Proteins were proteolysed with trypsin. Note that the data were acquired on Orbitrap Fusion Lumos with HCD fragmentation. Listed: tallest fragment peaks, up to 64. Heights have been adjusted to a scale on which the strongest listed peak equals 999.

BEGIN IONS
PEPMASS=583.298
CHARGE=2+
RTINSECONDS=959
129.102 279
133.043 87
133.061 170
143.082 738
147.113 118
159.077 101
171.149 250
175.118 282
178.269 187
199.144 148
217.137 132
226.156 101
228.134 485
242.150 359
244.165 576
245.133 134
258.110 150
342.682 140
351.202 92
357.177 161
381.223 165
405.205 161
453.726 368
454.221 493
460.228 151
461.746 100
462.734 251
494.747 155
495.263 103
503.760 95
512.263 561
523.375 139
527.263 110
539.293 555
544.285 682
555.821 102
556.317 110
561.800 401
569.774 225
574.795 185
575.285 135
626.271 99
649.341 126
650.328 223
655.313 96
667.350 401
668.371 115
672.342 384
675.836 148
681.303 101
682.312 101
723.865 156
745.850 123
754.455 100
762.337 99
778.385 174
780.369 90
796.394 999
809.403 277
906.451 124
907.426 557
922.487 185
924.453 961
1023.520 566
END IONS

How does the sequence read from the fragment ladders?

Converting the precursor at m/z 583.298 (2+) to neutral mass gives 1164.581 Da.

y series, C-terminal end first, starting from the mass of water plus a proton (19.018):
y1 147.113: +128.095 = K
y2 244.165: +97.052 = P
y3 381.223: +137.058 = H
y5 539.293: +158.070 = maybe A + S, or G + T; order not shown
y6 667.350: +128.057 = Q
y7 796.394: +129.044 = E
y8 924.453: +128.059 = Q
y9 1023.520: +99.067 = V
Remainder from the last y ion to MH+: 142.07 = maybe A + A

b ions, from the N-terminus, starting at a proton (1.007):
b(n) 143.082: +142.075 = maybe A + A
b(n) 242.150: +99.068 = V

These singly charged ions give only part of the sequence: [gap 142.075]VQEQ[gap 158.070]HPK.

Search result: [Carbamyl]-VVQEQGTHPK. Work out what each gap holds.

[Carbamyl]-V weighs 142.074, for the gap of 142.075.
GT weighs 158.069, for the gap of 158.070.
Total: 1164.589 Da calculated, 1164.581 Da from the precursor.

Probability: 0.85
Interpreted peaks: 129.102 [y1-H2O] | 143.082 [b1] | 147.113 [y1] | 159.077 [internal GT] | 226.156 [y2-H2O] | 228.134 [internal VQ] | 242.150 [b2] | 244.165 [y2] | 258.110 [internal QE] | 357.177 [internal VQE] | 381.223 [y3] | 453.726 [y8-H2O^2] | 454.221 [y8-NH3^2] | 462.734 [y8^2] | 512.263 [y9^2] | 539.293 [y5] | 649.341 [y6-H2O] | 650.328 [y6-NH3] | 667.350 [y6] | 778.385 [y7-H2O] | 796.394 [y7] | 907.426 [y8-NH3] | 924.453 [y8] | 1023.520 [y9]